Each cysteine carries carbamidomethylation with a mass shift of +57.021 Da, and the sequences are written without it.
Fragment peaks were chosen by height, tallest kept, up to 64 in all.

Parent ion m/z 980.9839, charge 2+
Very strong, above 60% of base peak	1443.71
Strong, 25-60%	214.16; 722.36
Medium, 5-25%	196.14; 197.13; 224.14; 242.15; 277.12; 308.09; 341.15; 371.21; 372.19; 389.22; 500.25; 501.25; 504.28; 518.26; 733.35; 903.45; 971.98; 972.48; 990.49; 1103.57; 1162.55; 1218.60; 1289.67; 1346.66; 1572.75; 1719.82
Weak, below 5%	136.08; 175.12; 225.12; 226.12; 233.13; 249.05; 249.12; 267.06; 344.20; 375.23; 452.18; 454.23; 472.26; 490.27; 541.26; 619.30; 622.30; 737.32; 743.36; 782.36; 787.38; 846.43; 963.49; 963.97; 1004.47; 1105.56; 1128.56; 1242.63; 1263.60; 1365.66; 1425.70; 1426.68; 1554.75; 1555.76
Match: QIFEPGADLSGINDESLR
ID confidence: 0.99
Intensity explained: 85% | Residues the ladder does not order: Q1-I2, G6-A7, S16-L17
Labelled peaks: y1 (175.12), y3 (375.23), y4 (504.28), y5 (619.30), y6 (733.35), y7 (846.43), y8 (903.45), y9 (990.49), y10 (1103.57), y11 (1218.60), y13 (1346.66), y14 (1443.71), y14++ (722.36), y15 (1572.75), y16 (1719.82), b2 (242.15), b3 (389.22), b4 (518.26), y14-H2O (1425.70), y14-NH3 (1426.68), y15-H2O (1554.75), b2-H2O (224.14), b2-NH3 (225.12), b3-H2O (371.21), b3-NH3 (372.19), b4-H2O (500.25), a2 (214.16), a4 (490.27), prec-H2O++ (971.98), prec-NH3++ (972.48), int. PGA (226.12), int. FE-CO (249.12), int. FE (277.12), int. PGAD (341.15), int. PGADL (454.23), int. PGADLS (541.26), y15-H2O iso1 (1555.76)

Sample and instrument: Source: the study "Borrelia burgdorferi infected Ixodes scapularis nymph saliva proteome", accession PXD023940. Saliva collected into 2% pilocarpine-PBS; about 2 µg protein digested in-solution with trypsin in 2 M urea, reduced with TCEP, alkylated with iodoacetamide; nanoflow LC-MS/MS on a Q Exactive; spectral counting (NSAF). Sample conditions: organism: Ixodes scapularis; material: saliva. Digestion was done with trypsin. Instrument used: Q Exactive.